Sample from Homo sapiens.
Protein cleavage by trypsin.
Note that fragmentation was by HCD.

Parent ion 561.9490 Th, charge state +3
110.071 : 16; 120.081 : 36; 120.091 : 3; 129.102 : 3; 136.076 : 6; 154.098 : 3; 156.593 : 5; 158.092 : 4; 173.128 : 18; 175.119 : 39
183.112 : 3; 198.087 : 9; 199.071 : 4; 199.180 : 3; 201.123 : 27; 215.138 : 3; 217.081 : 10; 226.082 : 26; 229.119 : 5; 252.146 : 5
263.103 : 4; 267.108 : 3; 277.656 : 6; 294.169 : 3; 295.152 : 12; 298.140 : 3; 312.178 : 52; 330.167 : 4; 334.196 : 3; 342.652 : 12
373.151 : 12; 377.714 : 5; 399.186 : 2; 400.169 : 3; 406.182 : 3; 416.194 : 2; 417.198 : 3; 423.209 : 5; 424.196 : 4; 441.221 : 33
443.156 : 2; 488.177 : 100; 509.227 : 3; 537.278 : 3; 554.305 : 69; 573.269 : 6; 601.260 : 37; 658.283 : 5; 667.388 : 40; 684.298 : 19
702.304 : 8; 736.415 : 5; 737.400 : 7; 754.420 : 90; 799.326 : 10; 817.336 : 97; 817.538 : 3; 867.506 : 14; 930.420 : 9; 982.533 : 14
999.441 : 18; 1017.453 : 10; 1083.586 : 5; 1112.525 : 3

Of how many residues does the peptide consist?
Residue count: 14.

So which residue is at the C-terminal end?
That is arginine (R).

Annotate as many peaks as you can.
{"y(1)+": 175.12, "y(2)+": 312.18, "y(2)++": 156.59, "y(3)+": 441.22, "y(4)+": 554.31, "y(4)++": 277.66, "y(5)+": 667.39, "y(5)++": 334.20, "y(6)+": 754.42, "y(6)++": 377.71, "y(7)+": 867.51, "y(8)+": 982.53, "y(9)+": 1083.59, "b(4)+": 488.18, "b(5)+": 601.26, "b(6)+": 702.30, "b(7)+": 817.34, "b(8)+": 930.42, "b(9)+": 1017.45, "y(1)-NH3+": 158.09, "y(2)-H2O+": 294.17, "y(2)-NH3+": 295.15, "y(3)-H2O+": 423.21, "y(3)-NH3+": 424.20, "y(4)-NH3+": 537.28, "y(6)-H2O+": 736.42, "y(6)-NH3+": 737.40, "b(6)-H2O+": 684.30, "b(7)-H2O+": 799.33, "b(9)-H2O+": 999.44, "b(10)-H2O+": 1112.53, "a(2)+": 199.07, "a(5)+": 573.27, "int. IS-CO": 173.13, "int. IS-H2O": 183.11, "int. IS": 201.12, "int. IT": 215.14, "int. TD": 217.08, "int. DI": 229.12, "int. DF": 263.10, "int. EH": 267.11, "int. ITD": 330.17, "int. TDIS": 417.20, "imm H": 110.07, "imm F": 120.08}

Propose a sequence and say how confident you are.
[Gln->pyro-Glu]-QDFNITDISLLEHR (prob. 99%)

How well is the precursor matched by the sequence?
With a calculated m/z of 561.9494, the error comes to -0.7 ppm.

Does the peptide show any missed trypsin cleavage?
None.

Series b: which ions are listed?
b4, b5, b6, b7, b8 and b9.